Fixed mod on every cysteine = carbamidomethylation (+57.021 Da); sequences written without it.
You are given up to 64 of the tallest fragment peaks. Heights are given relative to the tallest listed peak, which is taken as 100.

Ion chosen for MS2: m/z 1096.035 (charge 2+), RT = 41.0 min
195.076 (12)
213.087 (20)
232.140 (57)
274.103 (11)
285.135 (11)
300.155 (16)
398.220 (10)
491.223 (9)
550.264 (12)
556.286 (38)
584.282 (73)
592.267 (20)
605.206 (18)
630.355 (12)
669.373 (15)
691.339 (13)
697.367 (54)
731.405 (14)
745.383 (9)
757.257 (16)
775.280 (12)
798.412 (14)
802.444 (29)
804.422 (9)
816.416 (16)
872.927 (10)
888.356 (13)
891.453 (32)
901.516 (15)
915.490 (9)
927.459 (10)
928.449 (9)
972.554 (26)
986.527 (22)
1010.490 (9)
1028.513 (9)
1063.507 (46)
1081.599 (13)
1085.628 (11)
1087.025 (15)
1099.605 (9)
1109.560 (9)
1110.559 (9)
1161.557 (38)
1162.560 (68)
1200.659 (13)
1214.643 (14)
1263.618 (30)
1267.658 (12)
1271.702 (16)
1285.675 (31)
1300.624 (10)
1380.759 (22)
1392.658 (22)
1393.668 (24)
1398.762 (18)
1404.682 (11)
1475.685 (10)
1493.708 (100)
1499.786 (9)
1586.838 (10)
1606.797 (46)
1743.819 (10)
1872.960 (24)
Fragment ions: y6+ (630.355); y7+ +T (731.405); y8+ +A (802.444); y9+ +V (901.516); y10+ +A (972.554); y11+ +L (1085.628); y12+ +D (1200.659); y13+ +A (1271.702); b3+ +SGE (274.103); precursor-H2O++ (1087.025)
Proposed peptides:
1. SGETEDTSIADLAVATNAGQIK (highly likely, 90%)
Modified residues: none
Chemical formula: C90H151N25O38
Cleavages seen: 9 of 21
Source protein: Enolase (eno, E6MHG6)
Location: 377-398
Taxon: Pseudoramibacter alactolyticus
Residues the ladder does not order: S1-E3, T4-I9, N17-K22

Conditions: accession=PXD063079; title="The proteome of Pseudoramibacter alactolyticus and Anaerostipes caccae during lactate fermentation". Species in the dataset: Anaerostipes caccae and Pseudoramibacter alactolyticus. Recorded for this sample: material: cells; time: mid-exponential phase. Cleaved with trypsin. The fragmentation method was HCD, and the measurements were made on Q Exactive.